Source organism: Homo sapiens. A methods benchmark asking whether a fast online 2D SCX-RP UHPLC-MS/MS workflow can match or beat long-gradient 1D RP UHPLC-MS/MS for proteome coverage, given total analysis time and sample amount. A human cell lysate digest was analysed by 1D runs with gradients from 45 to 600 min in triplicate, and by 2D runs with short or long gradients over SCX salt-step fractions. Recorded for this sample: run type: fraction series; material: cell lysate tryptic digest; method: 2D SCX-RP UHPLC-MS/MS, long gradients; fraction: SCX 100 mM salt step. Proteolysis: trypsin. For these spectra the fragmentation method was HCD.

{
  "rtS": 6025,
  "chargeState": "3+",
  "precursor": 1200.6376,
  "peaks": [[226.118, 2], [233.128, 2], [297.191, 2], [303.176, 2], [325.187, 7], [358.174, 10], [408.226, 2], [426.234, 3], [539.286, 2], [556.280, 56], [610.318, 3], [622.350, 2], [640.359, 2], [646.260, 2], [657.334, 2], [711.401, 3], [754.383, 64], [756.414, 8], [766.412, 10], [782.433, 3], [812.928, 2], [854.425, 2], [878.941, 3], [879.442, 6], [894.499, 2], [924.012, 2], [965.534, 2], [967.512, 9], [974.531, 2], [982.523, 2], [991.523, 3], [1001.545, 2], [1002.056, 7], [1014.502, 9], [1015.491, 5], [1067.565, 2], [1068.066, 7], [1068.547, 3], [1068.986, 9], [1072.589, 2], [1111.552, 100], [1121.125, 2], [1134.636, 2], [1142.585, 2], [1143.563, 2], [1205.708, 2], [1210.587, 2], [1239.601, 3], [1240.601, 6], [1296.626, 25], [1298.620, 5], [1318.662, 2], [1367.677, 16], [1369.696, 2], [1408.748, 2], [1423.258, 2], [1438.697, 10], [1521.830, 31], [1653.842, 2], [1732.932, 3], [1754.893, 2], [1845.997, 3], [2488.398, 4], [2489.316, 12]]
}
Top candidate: LTVDGAAKPPLAASTGAPGAVTTLAAGQPPYPPQEQR with an M+1 precursor (0.90)
PTMs: none
Calculated monoisotopic mass: 3597.8791 Da
Matched intensity: 74%
Bonds covered: 14 of 36
Protein match: LIM domain-containing protein 1 (LIMD1, Q9UGP4)
Residues: 97-133
Protein's organism: Homo sapiens
Measured neutral mass: 3598.891 Da (M+1 peak)
Order taken from the database: L1-K8, P9-A12, S14-A17, P18-V21, T22-L24, P30-Y31, P33-E35, Q36-R37
Ion assignments:
  1111.55 y9
  754.38 y6
  556.28 y9^2+
  1521.83 b17
  1296.63 y11
  1367.68 y12
  1438.70 y13
  358.17 PPY internal
  1014.50 y8
  756.41 b8
  325.19 PGAV internal
  1240.60 y10 13C
  1239.60 y10
  426.23 PGAVT internal
  1846.00 b21
  610.32 b7-H2O
  1205.71 b13
  1134.64 b12
  303.18 y2
  965.53 b22-NH3^2+
  1072.59 b24-NH3^2+
  297.19 AKP internal
  1423.26 b31^2+
  539.29 b6-H2O
  226.12 QP internal
  657.33 y5